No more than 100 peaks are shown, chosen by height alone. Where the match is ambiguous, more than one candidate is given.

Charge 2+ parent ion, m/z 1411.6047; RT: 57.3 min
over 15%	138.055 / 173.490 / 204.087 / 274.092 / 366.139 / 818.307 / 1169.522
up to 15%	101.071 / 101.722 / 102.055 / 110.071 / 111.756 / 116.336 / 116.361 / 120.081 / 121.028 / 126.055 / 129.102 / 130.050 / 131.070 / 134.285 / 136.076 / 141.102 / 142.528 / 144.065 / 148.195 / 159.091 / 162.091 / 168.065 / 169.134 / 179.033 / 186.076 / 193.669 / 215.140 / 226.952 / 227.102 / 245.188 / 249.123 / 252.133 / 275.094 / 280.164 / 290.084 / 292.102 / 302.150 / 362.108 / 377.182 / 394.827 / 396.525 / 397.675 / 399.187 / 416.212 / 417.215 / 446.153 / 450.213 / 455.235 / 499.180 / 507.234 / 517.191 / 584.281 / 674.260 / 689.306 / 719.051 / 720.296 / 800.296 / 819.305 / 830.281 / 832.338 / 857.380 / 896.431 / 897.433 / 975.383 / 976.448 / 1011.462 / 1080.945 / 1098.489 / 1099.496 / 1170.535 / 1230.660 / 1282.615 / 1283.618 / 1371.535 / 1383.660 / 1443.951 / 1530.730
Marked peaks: 450.213 y3 +HFF, 507.234 y4 +G, 896.431 y7 +FEI, 1011.462 y8 +D, 1098.489 y9 +S, 1169.522 y10 +A, 1282.615 y11 +L, 1383.660 y12 +T, 1530.730 y13 +F, 517.191 b6, 832.338 b9 +SLD, 499.180 b6-18, 102.055 E immonium, 110.071 H immonium, 120.081 F immonium, 897.433 y7 M+1, 1170.535 y10 M+1, 1283.618 y11 M+1
ID: ASGDGESLDEDSEFTLASDFEIGHFF
Estimated probability: 0.90
Could also be: nothing close
Molecular formula: C124H172N28O48
Precursor mass error: +2.5 ppm
Cleavages seen: 11 of 25
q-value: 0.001
Organism: Homo sapiens

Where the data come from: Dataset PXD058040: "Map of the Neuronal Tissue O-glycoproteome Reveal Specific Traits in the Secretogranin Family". The sample under study is from Homo sapiens. Experimental condition: strain: SH-SY5Y; material: conditioned culture medium (secretome); genotype: wild type; medium: serum-free RPMI. enzyme=trypsin. Instrument: Orbitrap Fusion, HCD.